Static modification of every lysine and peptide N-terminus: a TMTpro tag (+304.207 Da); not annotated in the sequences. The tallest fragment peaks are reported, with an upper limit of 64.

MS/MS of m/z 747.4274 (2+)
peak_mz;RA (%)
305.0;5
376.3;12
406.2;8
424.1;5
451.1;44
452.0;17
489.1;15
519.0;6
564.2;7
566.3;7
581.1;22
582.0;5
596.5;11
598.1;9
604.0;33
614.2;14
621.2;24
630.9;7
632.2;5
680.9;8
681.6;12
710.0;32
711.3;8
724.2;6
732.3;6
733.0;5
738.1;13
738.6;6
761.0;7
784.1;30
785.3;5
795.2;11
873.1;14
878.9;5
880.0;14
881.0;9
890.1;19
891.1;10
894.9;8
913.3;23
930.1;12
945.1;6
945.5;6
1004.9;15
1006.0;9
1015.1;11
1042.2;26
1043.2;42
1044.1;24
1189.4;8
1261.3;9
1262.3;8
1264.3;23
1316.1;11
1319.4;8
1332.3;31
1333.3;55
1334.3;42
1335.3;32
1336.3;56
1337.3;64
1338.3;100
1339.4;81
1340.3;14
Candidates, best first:
1) FEEYGLK: 95%
Modifications: only the fixed ones
Molecular formula: C58[13C]14H110N10[15N]4O19
Precursor error: -1.4 ppm
Cleavages seen: 6 of 6
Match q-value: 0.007
What each peak is: 451.1 is y1; 1043.2 is b6; 710.0 is b3; 784.1 is y4; 1042.2 is y6; 1044.1 is b6 13C; 621.2 is y3; 913.3 is y5; 581.1 is b2; 873.1 is b4; 738.1 is p-H2O++; 930.1 is b5; 564.2 is y2; 424.1 is a1; 785.3 is y4 13C; 582.0 is b2 13C

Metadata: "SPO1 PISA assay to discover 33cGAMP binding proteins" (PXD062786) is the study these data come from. The sample was obtained from Bacillus phage SPO1. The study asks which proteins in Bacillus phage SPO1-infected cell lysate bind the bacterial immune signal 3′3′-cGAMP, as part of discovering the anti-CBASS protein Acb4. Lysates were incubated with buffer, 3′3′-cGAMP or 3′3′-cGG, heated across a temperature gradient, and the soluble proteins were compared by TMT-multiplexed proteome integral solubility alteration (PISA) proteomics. Digestion protease: trypsin. Peptides were fragmented with CID and the spectra were recorded on Orbitrap Eclipse. The fragment scans are low resolution (about ±0.5 m/z).